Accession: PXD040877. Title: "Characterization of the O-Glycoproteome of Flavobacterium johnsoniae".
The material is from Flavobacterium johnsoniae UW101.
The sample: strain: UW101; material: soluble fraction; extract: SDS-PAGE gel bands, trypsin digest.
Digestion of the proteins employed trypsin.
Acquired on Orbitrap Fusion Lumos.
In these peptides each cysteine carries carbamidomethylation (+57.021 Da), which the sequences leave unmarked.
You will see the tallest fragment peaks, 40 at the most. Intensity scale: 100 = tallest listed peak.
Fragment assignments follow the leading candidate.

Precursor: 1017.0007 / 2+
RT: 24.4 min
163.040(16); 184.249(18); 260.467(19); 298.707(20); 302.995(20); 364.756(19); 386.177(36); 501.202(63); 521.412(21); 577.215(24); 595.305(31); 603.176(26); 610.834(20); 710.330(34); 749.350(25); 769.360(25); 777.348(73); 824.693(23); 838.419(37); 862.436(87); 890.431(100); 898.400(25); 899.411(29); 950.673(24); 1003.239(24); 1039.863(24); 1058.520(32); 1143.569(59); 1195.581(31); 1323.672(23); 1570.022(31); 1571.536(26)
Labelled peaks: 595.305 (y5) | 710.330 (y6 +D) | 838.419 (y7 +K) | 1143.569 (y10 +PAH) | 386.177 (b3 +RND) | 501.202 (b4 +D) | 777.348 (b6 +IY) | 890.431 (b7 +I) | 1058.520 (b9 +PA) | 1195.581 (b10 +H) | 1323.672 (b11 +K) | 749.350 (a6) | 862.436 (a7)
Proposed peptide: RNDDIYIPAHKDGYEVK
How sure: 0.99
Also possible: nothing close
Modifications: none
Chemical formula: C90H137N25O29
Monoisotopic mass: 2032.0014 Da
Matched intensity: 59%
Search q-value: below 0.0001
Protein: UDP-N-acetylglucosamine 1-carboxyvinyltransferase (murA, A5FNP8)
Location: 285-301
Precursor neutral mass: 2031.987 Da
Order taken from the database: R1-D3, I5-Y6, P8-A9, G13-K17